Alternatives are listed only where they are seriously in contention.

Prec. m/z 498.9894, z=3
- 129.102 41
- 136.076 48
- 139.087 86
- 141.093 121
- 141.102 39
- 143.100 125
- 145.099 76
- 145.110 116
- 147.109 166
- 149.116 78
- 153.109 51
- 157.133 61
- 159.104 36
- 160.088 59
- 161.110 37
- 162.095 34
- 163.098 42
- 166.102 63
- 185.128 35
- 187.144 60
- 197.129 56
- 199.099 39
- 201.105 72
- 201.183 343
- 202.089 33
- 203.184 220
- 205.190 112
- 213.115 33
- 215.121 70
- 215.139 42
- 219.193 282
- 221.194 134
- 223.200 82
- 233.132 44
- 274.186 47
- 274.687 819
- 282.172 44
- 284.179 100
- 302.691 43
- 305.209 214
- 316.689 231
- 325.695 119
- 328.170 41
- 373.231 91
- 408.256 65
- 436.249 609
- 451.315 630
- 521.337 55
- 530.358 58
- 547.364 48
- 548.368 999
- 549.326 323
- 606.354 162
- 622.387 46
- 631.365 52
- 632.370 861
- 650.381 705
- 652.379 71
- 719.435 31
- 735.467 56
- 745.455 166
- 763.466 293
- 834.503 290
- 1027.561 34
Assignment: [+304.2054]-MLTIALPK[+304.2054] (99%)
Monoisotopic mass: 1493.9465 Da; Precursor error: -0.1 ppm; Explained intensity: 60%; Bonds covered: 6 of 7; Source protein: ATP phosphoribosyltransferase (hisG, B0JK88); Residues: 1-8; Observed mass: 1493.946 Da; Order taken from the database: L2-T3
Peak annotations:
- 157.133: internal IA-CO
- 185.128: internal IA
- 187.144: internal LT-CO
- 197.129: internal LT-H2O
- 215.139: internal LT
- 274.687: y2++
- 305.209: whole tag
- 408.256: a1
- 436.249: b1
- 451.315: y1
- 521.337: a2
- 530.358: y7++
- 548.368: y2
- 622.387: a3
- 632.370: b3-H2O
- 650.381: b3
- 735.467: a4
- 745.455: b4-H2O
- 763.466: b4
- 834.503: b5

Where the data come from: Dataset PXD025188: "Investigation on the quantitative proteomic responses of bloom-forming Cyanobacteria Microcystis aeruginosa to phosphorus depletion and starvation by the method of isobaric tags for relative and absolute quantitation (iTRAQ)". Biological source: Microcystis aeruginosa. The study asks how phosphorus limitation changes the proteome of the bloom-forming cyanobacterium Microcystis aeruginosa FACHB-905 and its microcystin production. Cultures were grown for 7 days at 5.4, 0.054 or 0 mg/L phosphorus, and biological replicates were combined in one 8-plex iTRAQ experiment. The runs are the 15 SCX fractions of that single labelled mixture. Sample conditions: strain: FACHB-905; material: cells; medium: BG-11 with varied phosphorus; time: 7 days; mixed conditions: phosphorus 5.4 mg/L (2 replicates), 0.054 mg/L (3 replicates), 0 mg/L (3 replicates); fraction: SCX fraction 5. Protease: trypsin. Instrument: Q Exactive HF; fragmentation: HCD.